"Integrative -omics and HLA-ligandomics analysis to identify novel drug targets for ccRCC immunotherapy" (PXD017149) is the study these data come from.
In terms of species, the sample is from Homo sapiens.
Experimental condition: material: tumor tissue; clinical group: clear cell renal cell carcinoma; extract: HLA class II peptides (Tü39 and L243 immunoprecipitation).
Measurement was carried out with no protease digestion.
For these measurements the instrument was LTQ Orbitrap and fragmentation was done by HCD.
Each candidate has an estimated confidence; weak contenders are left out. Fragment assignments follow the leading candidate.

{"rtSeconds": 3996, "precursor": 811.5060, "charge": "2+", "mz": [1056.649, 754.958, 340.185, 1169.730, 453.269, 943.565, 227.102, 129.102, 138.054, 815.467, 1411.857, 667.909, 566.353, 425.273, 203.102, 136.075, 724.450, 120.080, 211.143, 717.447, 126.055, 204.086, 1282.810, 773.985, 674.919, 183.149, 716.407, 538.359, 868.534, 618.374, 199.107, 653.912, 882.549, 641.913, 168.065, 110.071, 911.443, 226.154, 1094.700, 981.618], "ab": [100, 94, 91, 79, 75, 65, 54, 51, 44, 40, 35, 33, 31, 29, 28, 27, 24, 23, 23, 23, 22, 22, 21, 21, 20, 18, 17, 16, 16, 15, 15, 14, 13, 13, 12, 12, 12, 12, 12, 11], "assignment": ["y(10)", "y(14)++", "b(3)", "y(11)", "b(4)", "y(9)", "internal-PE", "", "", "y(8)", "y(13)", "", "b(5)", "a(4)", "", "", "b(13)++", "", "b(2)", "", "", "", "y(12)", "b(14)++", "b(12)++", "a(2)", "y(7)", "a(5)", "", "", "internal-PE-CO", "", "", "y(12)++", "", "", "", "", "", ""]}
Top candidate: IPEIIIKVRGTQVVG, very strong
Modifications: none
Intensity explained: 69%
Cleavages seen: 11 of 14
Source protein: Coagulation factor XIII A chain (F13A1, P00488)
Location: 630-644
Measured neutral mass: 1620.997 Da